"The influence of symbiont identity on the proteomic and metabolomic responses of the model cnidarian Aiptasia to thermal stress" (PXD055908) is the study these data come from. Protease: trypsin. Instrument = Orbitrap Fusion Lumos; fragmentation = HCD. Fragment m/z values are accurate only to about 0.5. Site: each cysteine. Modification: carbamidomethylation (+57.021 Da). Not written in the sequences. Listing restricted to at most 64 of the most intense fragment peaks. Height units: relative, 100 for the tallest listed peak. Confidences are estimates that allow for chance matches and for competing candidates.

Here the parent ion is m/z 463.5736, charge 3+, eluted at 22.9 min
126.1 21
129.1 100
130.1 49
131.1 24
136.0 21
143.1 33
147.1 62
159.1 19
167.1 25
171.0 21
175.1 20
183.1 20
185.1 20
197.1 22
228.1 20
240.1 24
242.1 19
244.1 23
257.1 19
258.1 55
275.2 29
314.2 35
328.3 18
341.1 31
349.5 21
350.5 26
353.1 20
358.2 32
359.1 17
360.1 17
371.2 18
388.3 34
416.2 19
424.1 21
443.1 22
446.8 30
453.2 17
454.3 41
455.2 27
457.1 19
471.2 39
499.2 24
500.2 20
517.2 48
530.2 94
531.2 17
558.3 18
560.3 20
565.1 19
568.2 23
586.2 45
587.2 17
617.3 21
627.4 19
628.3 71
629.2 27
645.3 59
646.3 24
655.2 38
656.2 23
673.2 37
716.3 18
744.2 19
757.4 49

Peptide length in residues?
Number of residues: 12.

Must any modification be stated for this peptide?
No reportable modification.

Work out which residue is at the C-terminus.
K (lysine).

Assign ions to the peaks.
* 147.1 = y(1)
* 275.2 = y(2)
* 388.3 = y(3)
* 517.2 = y(4)
* 645.3 = y(5)
* 716.3 = y(6)
* 244.1 = b(2)
* 358.2 = b(3)
* 471.2 = b(4)
* 586.2 = b(5)
* 673.2 = b(6)
* 744.2 = b(7)
* 129.1 = y(1)-H2O
* 257.1 = y(2)-H2O
* 371.2 = y(3)-NH3
* 499.2 = y(4)-H2O
* 341.1 = b(3)-NH3
* 453.2 = b(4)-H2O
* 568.2 = b(5)-H2O
* 587.2 = b(5) isotope
* 646.3 = y(5) isotope

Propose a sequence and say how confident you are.
KDNLDSAQEIQK, 99%